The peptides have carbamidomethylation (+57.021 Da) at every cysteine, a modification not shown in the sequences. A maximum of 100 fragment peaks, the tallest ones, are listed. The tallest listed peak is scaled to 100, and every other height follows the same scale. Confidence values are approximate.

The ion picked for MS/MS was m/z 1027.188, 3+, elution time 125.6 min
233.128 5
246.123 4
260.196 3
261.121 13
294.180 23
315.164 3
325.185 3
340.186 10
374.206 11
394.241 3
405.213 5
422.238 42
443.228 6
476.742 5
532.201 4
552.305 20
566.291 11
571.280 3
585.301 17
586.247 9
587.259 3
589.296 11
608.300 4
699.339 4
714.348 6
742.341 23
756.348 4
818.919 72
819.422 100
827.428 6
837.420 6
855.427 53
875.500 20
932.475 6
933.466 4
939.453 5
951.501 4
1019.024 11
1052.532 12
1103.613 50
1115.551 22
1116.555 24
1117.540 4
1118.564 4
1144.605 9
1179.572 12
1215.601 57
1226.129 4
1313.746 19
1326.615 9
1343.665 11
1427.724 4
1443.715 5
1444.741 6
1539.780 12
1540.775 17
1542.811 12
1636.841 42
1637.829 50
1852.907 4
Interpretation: LPIEMDGVPYISQPPVQPGESFIYQFK
Confidence: 99%
Other possibilities: -
PTMs: none; Theoretical neutral mass: 3078.5412 Da; Protein's organism: Pseudomonas aeruginosa; Neutral mass: 3078.542 Da; Residues the ladder does not order: L1-D6, P9-Y10, I11-Q13, G19-E20, S21-I23, F26-K27
Ion assignments: internal-PY-CO 233.128 | internal-PY 261.121 | y2 294.180 | internal-PVQ 325.185 | internal-PIE 340.186 | internal-PYI 374.206 | y3-NH3 405.213 | y3 422.238 | b5-H2O 566.291 | y4 585.301 | internal-PYISQ 589.296 | y10++ 608.300 | b6 699.339 | b7 756.348 | y14++ 818.919 | y14++ 13C 819.422 | a8 827.428 | b8-H2O 837.420 | b8 855.427 | y7 932.475 | b10 1115.551 | b10 13C 1116.555 | y9 1118.564 | y10 1215.601 | y11-NH3 1326.615 | y11 1343.665 | b13 1443.715 | y13 1539.780 | b14 1540.775 | y14 1636.841 | b15 1637.829

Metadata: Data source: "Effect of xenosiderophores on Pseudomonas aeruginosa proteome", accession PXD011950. The sample was obtained from Pseudomonas aeruginosa PAO1. Experimental condition: strain: PAO1; material: cell lysate; medium: iron-starvation medium. Protein cleavage by trypsin. The mass spectrometer was Q Exactive.